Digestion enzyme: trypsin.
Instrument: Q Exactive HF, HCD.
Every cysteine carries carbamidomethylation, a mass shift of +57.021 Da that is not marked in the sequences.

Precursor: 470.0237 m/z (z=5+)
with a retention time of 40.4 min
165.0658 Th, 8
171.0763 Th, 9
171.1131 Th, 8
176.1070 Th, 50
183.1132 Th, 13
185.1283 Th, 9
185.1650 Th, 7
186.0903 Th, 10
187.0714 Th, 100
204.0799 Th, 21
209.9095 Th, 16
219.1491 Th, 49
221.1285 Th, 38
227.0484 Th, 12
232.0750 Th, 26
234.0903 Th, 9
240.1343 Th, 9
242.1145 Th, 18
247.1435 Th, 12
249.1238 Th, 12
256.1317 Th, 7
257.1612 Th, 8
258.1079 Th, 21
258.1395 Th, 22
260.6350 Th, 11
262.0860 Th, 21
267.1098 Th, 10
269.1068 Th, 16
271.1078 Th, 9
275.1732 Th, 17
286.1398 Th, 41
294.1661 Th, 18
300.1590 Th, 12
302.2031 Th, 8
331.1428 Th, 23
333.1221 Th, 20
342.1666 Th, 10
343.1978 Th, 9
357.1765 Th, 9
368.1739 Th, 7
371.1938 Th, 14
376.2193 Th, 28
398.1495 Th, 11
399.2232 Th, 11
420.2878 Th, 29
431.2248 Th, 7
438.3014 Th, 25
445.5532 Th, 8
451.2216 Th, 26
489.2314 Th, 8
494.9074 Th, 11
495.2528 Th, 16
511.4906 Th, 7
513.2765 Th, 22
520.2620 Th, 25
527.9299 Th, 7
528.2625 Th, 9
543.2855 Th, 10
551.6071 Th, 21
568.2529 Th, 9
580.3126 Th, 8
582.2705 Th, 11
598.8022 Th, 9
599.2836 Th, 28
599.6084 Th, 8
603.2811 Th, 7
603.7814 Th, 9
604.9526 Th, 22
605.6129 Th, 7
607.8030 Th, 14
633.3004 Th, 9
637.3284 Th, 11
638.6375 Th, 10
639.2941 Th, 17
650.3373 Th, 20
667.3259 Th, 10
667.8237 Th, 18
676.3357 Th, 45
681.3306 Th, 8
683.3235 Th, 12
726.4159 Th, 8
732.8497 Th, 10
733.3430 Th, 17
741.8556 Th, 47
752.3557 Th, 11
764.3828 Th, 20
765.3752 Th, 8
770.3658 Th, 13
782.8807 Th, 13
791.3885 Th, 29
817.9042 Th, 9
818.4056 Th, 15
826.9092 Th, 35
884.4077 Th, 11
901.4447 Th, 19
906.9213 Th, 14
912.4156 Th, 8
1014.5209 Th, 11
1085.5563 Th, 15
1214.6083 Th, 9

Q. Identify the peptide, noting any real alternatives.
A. GEVFTCAVMHEALHNHHTQK
Posterior probability: 99%
Other contenders: -

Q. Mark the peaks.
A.
275.17	y2
376.22	y3
513.28	y4
650.34	y5
764.38	y6
901.44	y7
451.22	y7^2
1014.52	y8
1085.56	y9
543.29	y9^2
1214.61	y10
607.80	y10^2
676.34	y11^2
741.86	y12^2
494.91	y12^3
791.39	y13^2
527.93	y13^3
826.91	y14^2
551.61	y14^3
906.92	y15^2
604.95	y15^3
638.64	y16^3
187.07	b2
286.14	b3
257.16	y2-H2O
633.30	y5-NH3
884.41	y7-NH3
598.80	y10-H2O^2
599.28	y10-NH3^2
667.33	y11-H2O^2
667.82	y11-NH3^2
732.85	y12-H2O^2
733.34	y12-NH3^2
782.88	y13-NH3^2
817.90	y14-H2O^2
818.41	y14-NH3^2
171.11	int. AV
185.13	int. AL
204.08	int. CA-CO
219.15	int. VF-CO
221.13	int. FT-CO
232.08	int. CA
234.09	int. TC-CO
247.14	int. VF
249.12	int. FT
262.09	int. TC
267.11	int. HE
269.11	int. MH
331.14	int. CAV
333.12	int. TCA
368.17	int. VMH
398.15	int. MHE
528.26	y13^3+i

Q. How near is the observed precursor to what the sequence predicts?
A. Compared with the calculated m/z (470.0231), the error amounts to +1.2 ppm.